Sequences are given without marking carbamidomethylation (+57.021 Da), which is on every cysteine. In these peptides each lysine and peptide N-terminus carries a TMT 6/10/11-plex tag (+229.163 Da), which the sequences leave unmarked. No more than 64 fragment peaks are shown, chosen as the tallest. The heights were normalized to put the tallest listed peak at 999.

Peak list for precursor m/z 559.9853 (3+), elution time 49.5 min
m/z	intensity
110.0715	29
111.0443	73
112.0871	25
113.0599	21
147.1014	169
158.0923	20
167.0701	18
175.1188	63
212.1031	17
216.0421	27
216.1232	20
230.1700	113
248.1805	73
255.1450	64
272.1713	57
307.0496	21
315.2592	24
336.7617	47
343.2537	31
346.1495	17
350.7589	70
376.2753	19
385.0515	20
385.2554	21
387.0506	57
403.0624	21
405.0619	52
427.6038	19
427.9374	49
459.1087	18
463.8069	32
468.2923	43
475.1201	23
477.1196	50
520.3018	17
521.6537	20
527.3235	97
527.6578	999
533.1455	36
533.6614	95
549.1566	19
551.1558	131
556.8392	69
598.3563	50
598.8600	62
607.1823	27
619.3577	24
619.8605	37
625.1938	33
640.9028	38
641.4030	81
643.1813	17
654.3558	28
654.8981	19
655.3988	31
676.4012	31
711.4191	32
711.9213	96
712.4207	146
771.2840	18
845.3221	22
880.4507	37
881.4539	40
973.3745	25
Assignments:
175.12 → y1
272.17 → y2
385.26 → y3
343.25 → b1
350.76 → b2++
463.81 → b4++
556.84 → b6++
158.09 → y1-NH3
255.15 → y2-NH3
468.29 → y4-H3PO4
654.36 → y6-H3PO4
880.45 → y8-H3PO4
619.36 → y9-H3PO4++
598.36 → b7-H3PO4++
654.90 → b8-H3PO4++
315.26 → a1
527.32 → prec-H3PO4+++
112.09 → imm. R-NH3
230.17 → cleaved tag
598.86 → b7-H3PO4++ M+1
881.45 → y8-H3PO4 M+1
Suggested sequence: LKPEADT[+79.9663]LPR
Conf.: confident
Elemental formula: C66[13C]8H127N16[15N]2O23P; Matched intensity: 26%; Backbone bonds with an ion: 7 of 9; Protein's organism: Homo sapiens; Neutral mass: 1676.934 Da; Stretches of unproven order: P3-E4, A5-D6

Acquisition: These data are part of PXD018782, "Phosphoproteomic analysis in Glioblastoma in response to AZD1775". Organism: Homo sapiens. The digest was prepared with trypsin. Fragmentation technique: HCD.